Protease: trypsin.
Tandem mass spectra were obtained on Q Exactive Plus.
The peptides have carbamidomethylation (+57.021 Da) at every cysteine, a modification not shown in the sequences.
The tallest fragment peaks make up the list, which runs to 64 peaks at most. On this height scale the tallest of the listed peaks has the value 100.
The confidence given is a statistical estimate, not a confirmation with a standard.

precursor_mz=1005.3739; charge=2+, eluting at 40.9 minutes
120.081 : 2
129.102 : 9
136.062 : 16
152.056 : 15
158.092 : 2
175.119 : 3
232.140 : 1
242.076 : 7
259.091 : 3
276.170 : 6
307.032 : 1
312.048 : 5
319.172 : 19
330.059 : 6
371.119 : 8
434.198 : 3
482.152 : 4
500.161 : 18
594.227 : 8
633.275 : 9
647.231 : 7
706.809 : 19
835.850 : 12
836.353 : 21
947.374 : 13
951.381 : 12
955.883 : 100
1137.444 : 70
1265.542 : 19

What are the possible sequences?
S[+79.9663]GDEEFKGEDELCDSGR (very high)

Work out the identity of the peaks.
1137.44 (y10+) | 836.35 (y7+) | 1265.54 (y11+) | 706.81 (y12++) | 319.17 (y3+) | 500.16 (b5-H3PO4+) | 951.38 (y8+) | 835.85 (y14++) | 633.28 (y11++) | 594.23 (y5+) | 371.12 (b4-H3PO4+) | 242.08 (b3-H3PO4+) | 647.23 (b6-H3PO4+) | 276.17 (int FK) | 259.09 (int EE) | 434.20 (y4+) | 175.12 (y1+) | 120.08 (F immonium) | 158.09 (y1-NH3+) | 232.14 (y2+)

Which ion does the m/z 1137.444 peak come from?
m/z 1137.444 is y10+: the last 10 residues (GEDELCDSGR), charge 1+.

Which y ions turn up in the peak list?
y1, y2, y3, y4, y5, y7, y8, y10, y11, y12 and y14.

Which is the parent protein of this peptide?
A-kinase anchor protein 8 (AKAP8, O43823), residues 339 to 355.

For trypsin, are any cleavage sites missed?
The count is 1, after K7.